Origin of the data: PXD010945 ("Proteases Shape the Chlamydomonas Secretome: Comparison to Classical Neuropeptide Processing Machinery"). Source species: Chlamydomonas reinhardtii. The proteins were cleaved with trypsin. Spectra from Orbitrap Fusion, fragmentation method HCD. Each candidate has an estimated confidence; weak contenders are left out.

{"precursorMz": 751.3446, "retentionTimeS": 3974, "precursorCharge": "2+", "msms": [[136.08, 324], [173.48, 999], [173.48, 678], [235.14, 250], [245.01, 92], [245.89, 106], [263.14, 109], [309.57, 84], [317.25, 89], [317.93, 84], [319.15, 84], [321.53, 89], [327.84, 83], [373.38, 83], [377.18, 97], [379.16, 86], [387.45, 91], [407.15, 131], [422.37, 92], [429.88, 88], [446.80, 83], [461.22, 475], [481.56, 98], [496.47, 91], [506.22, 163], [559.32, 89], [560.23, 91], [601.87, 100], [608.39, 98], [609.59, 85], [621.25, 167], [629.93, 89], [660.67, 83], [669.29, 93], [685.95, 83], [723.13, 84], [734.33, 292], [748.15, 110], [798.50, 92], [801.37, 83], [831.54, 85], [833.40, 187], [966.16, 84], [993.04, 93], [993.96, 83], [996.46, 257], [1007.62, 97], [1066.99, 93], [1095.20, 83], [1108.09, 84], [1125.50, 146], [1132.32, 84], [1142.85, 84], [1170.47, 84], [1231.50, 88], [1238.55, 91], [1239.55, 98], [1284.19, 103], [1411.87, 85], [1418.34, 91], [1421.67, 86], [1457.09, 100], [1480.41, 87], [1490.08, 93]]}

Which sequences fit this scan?
- YVNEYVLC(+57.02)PGC(+57.02)K [0.99]

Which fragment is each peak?
136.08 immonium Y
235.14 a2
263.14 b2
377.18 b3
407.15 internal NEY
461.22 y4
506.22 b4
621.25 y5
669.29 b5
734.33 y6
833.40 y7
996.46 y8
1125.50 y9
1239.55 y10

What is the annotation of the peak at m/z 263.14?
The peak at m/z 263.14 comes from b2, that is, the first 2 residues (YV), charge 1+.

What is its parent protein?
Eukaryotic translation initiation factor 2 subunit beta (CHLRE_12g531550v5, A0A2K3D4U8), residues 218 to 229.